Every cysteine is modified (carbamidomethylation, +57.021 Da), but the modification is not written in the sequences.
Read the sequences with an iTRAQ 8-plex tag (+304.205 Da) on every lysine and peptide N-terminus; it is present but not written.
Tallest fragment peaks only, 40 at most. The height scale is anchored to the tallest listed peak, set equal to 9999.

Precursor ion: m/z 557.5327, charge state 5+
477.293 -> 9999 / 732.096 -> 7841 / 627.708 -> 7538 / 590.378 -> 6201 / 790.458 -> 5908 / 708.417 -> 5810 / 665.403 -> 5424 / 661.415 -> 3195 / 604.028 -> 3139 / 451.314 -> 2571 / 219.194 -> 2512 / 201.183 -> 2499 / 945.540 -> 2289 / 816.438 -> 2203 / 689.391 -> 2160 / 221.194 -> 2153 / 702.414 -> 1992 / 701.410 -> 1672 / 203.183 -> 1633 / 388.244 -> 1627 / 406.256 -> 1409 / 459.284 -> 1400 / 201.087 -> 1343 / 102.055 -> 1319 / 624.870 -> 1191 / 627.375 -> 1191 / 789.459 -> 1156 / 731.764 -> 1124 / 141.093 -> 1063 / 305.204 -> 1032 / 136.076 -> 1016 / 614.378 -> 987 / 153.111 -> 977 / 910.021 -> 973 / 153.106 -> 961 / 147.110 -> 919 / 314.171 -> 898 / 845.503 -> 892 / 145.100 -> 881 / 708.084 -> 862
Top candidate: TALAEIAKEKDSYK (very high, 99%)
PTMs: only the fixed ones
Chemical formula: C97[13C]28H211N29[15N]4O36
Theoretical neutral mass: 2782.6515 Da
Error: -8.8 ppm
Observed mass: 2782.627 Da
Order taken from the database: none
Interpreted peaks:
451.31,y1
614.38,y2
701.41,y3
816.44,y4
624.87,y5++
689.39,y6++
604.03,y7+++
627.71,y8+++
665.40,y9+++
708.42,y10+++
732.10,y11+++
406.26,b1
477.29,b2
590.38,b3
661.42,b4
790.46,b5
459.28,b2-H2O
201.09,internal AE
314.17,internal LAE
102.06,imm E
136.08,imm Y

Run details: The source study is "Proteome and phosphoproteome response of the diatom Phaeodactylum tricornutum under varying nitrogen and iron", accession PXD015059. This sample is of Phaeodactylum tricornutum origin. Sample details: material: cells; fraction: fraction 4. Acquired on LTQ Orbitrap Velos.